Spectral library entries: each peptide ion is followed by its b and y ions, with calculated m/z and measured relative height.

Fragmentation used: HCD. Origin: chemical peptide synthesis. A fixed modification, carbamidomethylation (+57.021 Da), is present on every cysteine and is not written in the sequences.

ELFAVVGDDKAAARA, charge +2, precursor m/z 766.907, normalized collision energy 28
243.1339 0.25 = b2
317.1932 0.03 = y3
390.2024 0.25 = b3
459.2674 0.07 = y5
461.2395 0.34 = b4
487.2567 0.12 = y10++
536.7909 0.18 = y11++
560.3079 0.32 = b5
572.3094 0.27 = y12++
587.3624 0.14 = y6
645.8437 0.57 = y13++
659.3763 0.08 = b6
702.3893 0.24 = y7
722.3832 0.15 = b14++
817.4163 0.15 = y8
874.4377 0.89 = y9
973.5061 1.00 = y10
1072.5746 0.30 = y11
1143.6117 0.23 = y12
1290.6801 0.07 = y13

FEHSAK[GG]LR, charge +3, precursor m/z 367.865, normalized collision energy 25
175.1190 0.45 = y1
277.1183 0.36 = b2
288.2030 1.00 = y2
301.1927 0.07 = y4++
344.7086 0.10 = y5++
413.2381 0.96 = y6++
414.1772 0.51 = b3
477.7594 0.55 = y7++
501.2092 0.11 = b4
530.3409 0.35 = y3
572.2463 0.17 = b5
601.3780 0.25 = y4
688.4100 0.96 = y5

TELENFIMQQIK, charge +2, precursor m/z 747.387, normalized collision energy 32
147.1128 0.15 = y1
231.0975 1.00 = b2
260.1969 0.09 = y2
344.1816 0.20 = b3
388.2554 0.14 = y3
473.2242 0.06 = b4
516.3140 0.13 = y4
587.2672 0.03 = b5
647.3545 0.54 = y5
734.3356 0.07 = b6
760.4386 0.46 = y6
907.5070 0.26 = y7
1021.5499 0.43 = y8
1150.5925 0.29 = y9
1263.6765 0.22 = y10

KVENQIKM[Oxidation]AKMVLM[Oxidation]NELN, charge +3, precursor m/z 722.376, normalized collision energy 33
133.0608 1.00 = y1
228.1707 0.06 = b2
246.1448 0.37 = y2
300.1610 0.02 = b5++
357.2133 0.06 = b3
471.2562 0.02 = b4
494.2682 0.02 = b8++
529.7868 0.05 = b9++
554.2805 0.04 = y9++
593.8343 0.05 = b10++
599.3148 0.11 = b5
659.3545 0.12 = b11++
708.8887 0.17 = b12++
712.3988 0.23 = b6
765.4307 0.15 = b13++
838.9484 0.17 = b14++
840.4938 0.10 = b7
895.9699 0.11 = b15++
960.4912 0.15 = b16++
1058.5663 0.04 = b9

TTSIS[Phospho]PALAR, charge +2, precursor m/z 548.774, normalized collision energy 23
175.1190 0.05 = y1
203.1026 0.54 = b2
246.1561 0.14 = y2
290.1347 0.07 = b3
403.2187 0.05 = b4
404.2098 0.09 = y7++
447.7259 0.60 = y8++
498.2497 0.19 = y9++
527.3300 0.53 = y5
694.3284 0.59 = y6
807.4124 0.22 = y7
894.4445 1.00 = y8

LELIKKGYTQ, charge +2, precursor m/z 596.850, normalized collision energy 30
147.0764 0.69 = y1
243.1339 0.33 = b2
248.1241 0.09 = y2
356.2180 0.16 = b3
475.7871 0.34 = y8++
540.3084 0.17 = y9++
596.3038 1.00 = y5
724.3988 0.21 = y6
837.4828 0.15 = y7
945.5768 0.03 = b8
950.5670 0.15 = y8
1046.6245 0.04 = b9
1079.6095 0.02 = y9

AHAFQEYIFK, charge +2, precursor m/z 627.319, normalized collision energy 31
147.1128 0.16 = y1
209.1033 1.00 = b2
280.1404 0.33 = b3
294.1812 0.33 = y2
342.6586 0.01 = b6++
407.2653 0.08 = y3
424.1903 0.01 = b7++
427.2088 0.05 = b4
555.2674 0.05 = b5
570.3286 0.09 = y4
591.8007 0.25 = y9++
684.3100 0.14 = b6
699.3712 0.05 = y5
827.4298 0.05 = y6
847.3734 0.16 = b7
960.4574 0.09 = b8
974.4982 0.19 = y7
1045.5353 0.41 = y8
1107.5258 0.01 = b9

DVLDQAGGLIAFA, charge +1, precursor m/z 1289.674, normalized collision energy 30
215.1026 0.38 = b2
328.1867 0.34 = b3
443.2137 0.31 = b4
571.2722 0.31 = b5
642.3093 0.82 = b6
756.3522 1.00 = b8
869.4363 0.94 = b9
982.5204 0.22 = b10

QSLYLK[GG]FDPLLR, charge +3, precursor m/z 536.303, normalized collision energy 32
175.1190 0.06 = y1
216.0979 0.03 = b2
249.6736 0.13 = y4++
288.2030 0.05 = y2
307.1870 0.01 = y5++
329.1819 0.04 = b3
401.2871 0.06 = y3
492.2453 0.02 = b4
498.3398 1.00 = y4
501.7902 0.09 = y7++
558.3322 0.05 = y8++
605.3293 0.04 = b5
613.3668 0.19 = y5
639.8639 0.02 = y9++
760.4352 0.25 = y6
1002.5731 0.03 = y7
1115.6571 0.01 = y8

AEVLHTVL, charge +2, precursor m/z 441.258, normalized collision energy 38
132.1019 0.43 = y1
201.0870 1.00 = b2
231.1703 0.03 = y2
275.6528 0.03 = b5++
300.1554 0.18 = b3
413.2395 0.03 = b4
469.2769 0.24 = y4
550.2984 0.12 = b5
582.3610 0.05 = y5
651.3461 0.10 = b6
681.4294 0.02 = y6

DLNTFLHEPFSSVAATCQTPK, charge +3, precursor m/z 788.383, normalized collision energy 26
147.1128 0.03 = y1
229.1183 0.08 = b2
244.1656 0.14 = y2
343.1612 0.04 = b3
345.2133 0.09 = y3
367.6787 0.05 = y6++
438.7158 0.06 = y8++
444.2089 0.05 = b4
473.2718 0.04 = y4
488.2500 0.03 = y9++
534.2615 0.02 = b9++
591.2773 0.02 = b5
607.7957 0.12 = b10++
633.3025 0.19 = y5
651.3117 0.08 = b11++
694.8277 0.08 = b12++
704.3614 0.03 = b6
734.3502 0.40 = y6
744.3619 0.05 = b13++
779.8804 0.08 = b14++
805.3873 0.59 = y7
815.3990 0.02 = b15++
830.3934 0.02 = y15++
841.4203 0.05 = b7
865.9229 0.02 = b16++
876.4244 1.00 = y8
960.4697 0.03 = y17++
970.4629 0.16 = b8
975.4928 0.08 = y9
1010.9935 0.04 = y18++
1060.4913 0.02 = b19++
1062.5248 0.06 = y10
1068.0149 0.09 = y19++
1149.5569 0.05 = y11
1214.5841 0.10 = b10
1301.6161 0.04 = b11
1388.6481 0.10 = b12
1487.7166 0.05 = b13
1558.7537 0.04 = b14
1629.7908 0.03 = b15

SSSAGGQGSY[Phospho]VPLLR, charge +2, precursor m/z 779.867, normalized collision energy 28
175.0713 0.04 = b2
175.1190 0.10 = y1
262.1034 0.05 = b3
288.2030 0.07 = y2
333.1405 0.04 = b4
390.1619 0.03 = b5
401.2871 0.02 = y3
447.1834 0.03 = b6
492.7493 0.01 = y8++
498.3398 0.63 = y4
556.7786 0.05 = y9++
575.2420 0.07 = b7
585.2894 0.03 = y10++
597.4083 0.13 = y5
613.8001 0.04 = y11++
632.2634 0.02 = b8
649.3187 0.08 = y12++
692.8347 0.09 = y13++
736.3507 0.01 = y14++
840.4379 0.17 = y6
927.4700 0.23 = y7
962.3251 0.02 = b10
984.4914 1.00 = y8
1061.3936 0.04 = b11
1169.5714 0.23 = y10
1226.5929 0.35 = y11
1297.6300 0.04 = y12
1384.6621 0.02 = y13